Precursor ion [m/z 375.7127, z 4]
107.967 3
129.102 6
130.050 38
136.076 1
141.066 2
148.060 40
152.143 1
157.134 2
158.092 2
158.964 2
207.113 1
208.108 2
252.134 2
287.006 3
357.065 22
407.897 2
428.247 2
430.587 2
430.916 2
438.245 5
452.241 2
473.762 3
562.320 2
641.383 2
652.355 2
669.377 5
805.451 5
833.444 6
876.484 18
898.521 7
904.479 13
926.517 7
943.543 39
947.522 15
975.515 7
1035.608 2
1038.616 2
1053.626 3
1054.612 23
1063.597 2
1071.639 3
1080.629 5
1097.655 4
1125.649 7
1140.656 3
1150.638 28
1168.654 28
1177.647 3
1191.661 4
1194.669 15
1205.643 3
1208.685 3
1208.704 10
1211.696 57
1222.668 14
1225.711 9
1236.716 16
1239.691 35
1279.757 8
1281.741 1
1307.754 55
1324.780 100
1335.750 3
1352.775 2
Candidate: VQRERVSAKNALE
Probability: 0.99
Not ruled out: none in contention
Elemental formula: C62H110N22O21 | Theoretical neutral mass: 1498.8216 Da | Explained intensity: 55% | Bonds covered: 7 of 12 | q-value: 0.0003 | From protein: Heat shock 70 kDa protein 1A (HSPA1A, P0DMV8) | Position in protein: 531-543 | Taxon: Homo sapiens | Order not fixed by the main ion series: V1-R5, V6-S7
Peak labels: y(1) 148.060 | b(5) 669.377 | b(7)++ 428.247 | b(8) 926.517 | b(9) 1054.612 | b(10) 1168.654 | b(11) 1239.691 | b(12) 1352.775 | y(1)-H2O 130.050 | b(5)-NH3 652.355 | b(10)-H2O 1150.638 | b(11)-NH3 1222.668 | b(12)-NH3 1335.750 | a(5) 641.383 | a(8) 898.521 | a(10) 1140.656 | a(11) 1211.696 | a(12) 1324.780

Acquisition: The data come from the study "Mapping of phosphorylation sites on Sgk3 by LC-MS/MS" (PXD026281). Sample source (organism): Homo sapiens. The study maps phosphorylation sites on recombinant human Sgk3 kinase purified from two expression hosts, insect Sf9 cells and human HEK 293T cells, to check stimulation loop, turn motif and hydrophobic motif phosphorylation. Each purified protein was digested with GluC and analysed by LC-MS/MS. Sample conditions: strain: HEK 293T cells (expression host); material: purified recombinant Sgk3 protein; extract: GluC digest. The peptides result from digestion with Glu-C. Mass spectrometer: Q Exactive. Processing: isotope clusters collapsed and converted to charge 1; other peaks left as measured.